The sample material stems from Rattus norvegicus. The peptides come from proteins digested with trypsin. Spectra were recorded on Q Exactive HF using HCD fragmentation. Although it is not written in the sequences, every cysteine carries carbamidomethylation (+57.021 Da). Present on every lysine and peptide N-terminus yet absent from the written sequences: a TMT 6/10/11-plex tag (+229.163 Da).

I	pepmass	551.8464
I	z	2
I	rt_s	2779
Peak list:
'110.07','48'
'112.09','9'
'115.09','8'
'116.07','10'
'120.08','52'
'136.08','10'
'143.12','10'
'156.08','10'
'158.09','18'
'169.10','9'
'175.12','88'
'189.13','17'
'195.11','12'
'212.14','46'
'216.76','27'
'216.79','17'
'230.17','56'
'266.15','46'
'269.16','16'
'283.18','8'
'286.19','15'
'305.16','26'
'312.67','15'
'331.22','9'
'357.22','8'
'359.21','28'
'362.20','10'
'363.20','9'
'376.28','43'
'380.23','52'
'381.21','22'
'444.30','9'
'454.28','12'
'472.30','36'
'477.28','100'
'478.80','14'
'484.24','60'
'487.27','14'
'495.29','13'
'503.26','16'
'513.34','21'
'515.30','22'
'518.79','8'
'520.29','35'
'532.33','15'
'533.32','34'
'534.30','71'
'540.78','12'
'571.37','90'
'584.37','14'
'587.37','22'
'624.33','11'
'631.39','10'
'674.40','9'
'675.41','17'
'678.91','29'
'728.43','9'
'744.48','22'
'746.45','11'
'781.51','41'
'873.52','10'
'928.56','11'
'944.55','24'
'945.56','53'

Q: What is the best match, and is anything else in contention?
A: {"EIVPLFR": "confident"}

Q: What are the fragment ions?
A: 112.09 imm. R-17, 120.08 imm. F, 158.09 y1-17, 175.12 y1, 230.17 tag ion, 305.16 y2-17, 331.22 a1, 359.21 b1, 444.30 a2, 472.30 b2, 515.30 y4-17, 532.33 y4, 571.37 b3, 631.39 y5, 744.48 y6, 781.51 b5

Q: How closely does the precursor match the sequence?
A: The calculated m/z comes out at 551.8447, for an error of +3.0 ppm.

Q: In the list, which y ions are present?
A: y1, y4, y5 and y6.